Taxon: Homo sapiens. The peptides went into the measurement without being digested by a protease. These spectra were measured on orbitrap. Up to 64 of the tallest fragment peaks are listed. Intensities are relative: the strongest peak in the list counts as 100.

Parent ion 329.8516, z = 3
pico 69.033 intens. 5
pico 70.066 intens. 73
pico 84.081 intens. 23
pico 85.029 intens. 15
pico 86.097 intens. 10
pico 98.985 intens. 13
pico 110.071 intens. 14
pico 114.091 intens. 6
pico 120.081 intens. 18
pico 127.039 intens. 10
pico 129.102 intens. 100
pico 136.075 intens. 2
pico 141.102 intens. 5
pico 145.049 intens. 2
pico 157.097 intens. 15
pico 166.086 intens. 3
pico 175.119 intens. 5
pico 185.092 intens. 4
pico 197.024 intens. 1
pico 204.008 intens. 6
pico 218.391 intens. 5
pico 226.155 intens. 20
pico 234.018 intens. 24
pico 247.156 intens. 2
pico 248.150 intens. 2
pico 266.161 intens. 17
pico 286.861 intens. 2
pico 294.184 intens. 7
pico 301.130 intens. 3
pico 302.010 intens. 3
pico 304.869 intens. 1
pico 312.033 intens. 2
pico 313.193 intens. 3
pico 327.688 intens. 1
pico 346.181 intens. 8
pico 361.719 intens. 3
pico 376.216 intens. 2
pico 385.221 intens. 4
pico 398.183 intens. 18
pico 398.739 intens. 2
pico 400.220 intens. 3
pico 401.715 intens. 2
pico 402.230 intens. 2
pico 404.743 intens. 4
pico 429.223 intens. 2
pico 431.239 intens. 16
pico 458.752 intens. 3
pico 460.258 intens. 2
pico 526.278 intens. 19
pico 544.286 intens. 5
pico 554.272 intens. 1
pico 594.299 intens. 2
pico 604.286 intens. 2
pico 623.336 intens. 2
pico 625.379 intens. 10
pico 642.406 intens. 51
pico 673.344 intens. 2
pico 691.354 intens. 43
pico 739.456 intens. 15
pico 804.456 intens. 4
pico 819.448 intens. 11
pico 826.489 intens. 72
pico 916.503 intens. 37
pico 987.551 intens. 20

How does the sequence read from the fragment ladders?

A precursor at m/z 329.8516 with charge 3+ means a neutral mass of 986.533 Da.

y series, C-terminal end first, starting from the mass of water plus a proton (19.018):
y1 166.086: +147.068 = F
y2 294.184: +128.098 = K
y3 431.239: +137.055 = H
y4 594.299: +163.060 = Y
y5 691.354: +97.055 = P
y6 819.448: +128.094 = K
y7 916.503: +97.055 = P
From: last y ion; to: whole peptide (MH+); difference: 71.04 = A

Matched to APKPYHKF, 986.534 Da calc.

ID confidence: 99%
Matched peaks: 70.066 [immonium P], 84.081 [immonium K-NH3], 110.071 [immonium H], 120.081 [immonium F], 136.075 [immonium Y], 141.102 [a2], 166.086 [y1], 294.184 [y2], 346.181 [y5++], 398.183 [int(PYH)], 401.715 [y6-NH3++], 429.223 [int(YHK)], 431.239 [y3], 458.752 [y7++], 526.278 [int(KPYH)], 594.299 [y4], 691.354 [y5], 804.456 [b7-H2O], 819.448 [y6], 916.503 [y7]